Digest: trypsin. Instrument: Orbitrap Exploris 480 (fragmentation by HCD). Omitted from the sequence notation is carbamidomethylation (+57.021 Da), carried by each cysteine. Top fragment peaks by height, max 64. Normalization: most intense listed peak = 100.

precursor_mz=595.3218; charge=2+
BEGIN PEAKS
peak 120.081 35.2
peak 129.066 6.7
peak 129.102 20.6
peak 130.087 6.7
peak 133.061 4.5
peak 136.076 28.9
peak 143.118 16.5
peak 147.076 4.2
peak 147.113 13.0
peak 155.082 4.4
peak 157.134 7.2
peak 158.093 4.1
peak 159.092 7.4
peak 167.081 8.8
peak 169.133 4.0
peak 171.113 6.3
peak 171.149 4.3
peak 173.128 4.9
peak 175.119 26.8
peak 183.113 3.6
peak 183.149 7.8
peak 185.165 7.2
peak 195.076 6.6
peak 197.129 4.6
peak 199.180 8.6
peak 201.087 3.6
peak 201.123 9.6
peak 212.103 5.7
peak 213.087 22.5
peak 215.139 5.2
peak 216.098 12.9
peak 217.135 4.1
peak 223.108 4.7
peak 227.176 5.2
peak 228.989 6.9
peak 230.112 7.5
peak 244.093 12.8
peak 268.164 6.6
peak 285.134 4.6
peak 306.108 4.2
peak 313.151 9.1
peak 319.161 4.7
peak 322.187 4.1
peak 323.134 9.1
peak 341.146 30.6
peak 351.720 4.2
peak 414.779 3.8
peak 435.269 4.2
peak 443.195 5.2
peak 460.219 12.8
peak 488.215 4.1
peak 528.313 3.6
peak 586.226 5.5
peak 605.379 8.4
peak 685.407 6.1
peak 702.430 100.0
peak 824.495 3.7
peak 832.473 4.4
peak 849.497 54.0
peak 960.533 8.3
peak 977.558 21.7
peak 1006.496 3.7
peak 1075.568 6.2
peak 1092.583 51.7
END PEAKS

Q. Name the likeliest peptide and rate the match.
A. PDQFPGLIFR - almost certain

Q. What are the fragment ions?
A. 702.43 = y6, 849.50 = y7, 1092.58 = y9, 120.08 = imm. F, 341.15 = b3, 175.12 = y1, 213.09 = b2, 977.56 = y8, 143.12 = int(GL-28), 216.10 = int(DQ-28), 460.22 = a4, 244.09 = int(DQ), 323.13 = b3-18, 313.15 = a3, 199.18 = int(LI-28), 605.38 = y5, 960.53 = y8-17, 195.08 = b2-18, 268.16 = int(PGL), 171.11 = int(GL), 685.41 = y6-17, 227.18 = int(LI), 155.08 = int(PG), 832.47 = y7-17, 351.72 = y6(2+), 435.27 = y3, 322.19 = y2, 488.22 = b4, 158.09 = y1-17

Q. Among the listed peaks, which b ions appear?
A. b2, b3 and b4.